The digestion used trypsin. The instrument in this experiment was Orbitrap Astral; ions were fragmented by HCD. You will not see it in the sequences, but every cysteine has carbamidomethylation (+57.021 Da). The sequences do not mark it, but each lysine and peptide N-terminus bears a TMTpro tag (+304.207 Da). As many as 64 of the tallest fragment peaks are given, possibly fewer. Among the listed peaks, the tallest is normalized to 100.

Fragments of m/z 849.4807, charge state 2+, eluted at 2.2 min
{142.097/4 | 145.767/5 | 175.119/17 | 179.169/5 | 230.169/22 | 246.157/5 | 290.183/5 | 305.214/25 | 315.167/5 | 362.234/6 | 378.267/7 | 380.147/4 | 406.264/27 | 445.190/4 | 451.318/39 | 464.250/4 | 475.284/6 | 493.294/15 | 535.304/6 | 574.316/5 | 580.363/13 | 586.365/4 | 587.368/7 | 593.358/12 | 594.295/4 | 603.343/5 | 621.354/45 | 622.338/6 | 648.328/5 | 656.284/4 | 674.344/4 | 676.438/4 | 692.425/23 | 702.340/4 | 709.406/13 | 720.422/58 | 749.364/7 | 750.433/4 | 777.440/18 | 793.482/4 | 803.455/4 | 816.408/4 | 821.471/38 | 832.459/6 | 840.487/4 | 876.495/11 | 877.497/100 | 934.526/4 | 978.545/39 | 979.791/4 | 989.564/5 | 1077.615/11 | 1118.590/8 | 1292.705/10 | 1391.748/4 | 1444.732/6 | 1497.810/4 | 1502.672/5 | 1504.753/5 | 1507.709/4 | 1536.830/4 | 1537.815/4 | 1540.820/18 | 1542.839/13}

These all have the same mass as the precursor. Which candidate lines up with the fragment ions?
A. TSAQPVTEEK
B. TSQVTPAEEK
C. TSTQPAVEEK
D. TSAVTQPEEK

B

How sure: 0.99
Fragment assignments:
intact tag	305.214
int. SQV	315.167
a1	378.267
b1	406.264
y1	451.318
b2-H2O	475.284
b2	493.294
y2	580.363
a3	593.358
y8^2+	603.343
b3	621.354
a4	692.425
y3	709.406
b4	720.422
b5-H2O	803.455
b5	821.471
p-H2O^2+	840.487
y5	877.497
y6	978.545
b7	989.564
y7	1077.615
y9	1292.705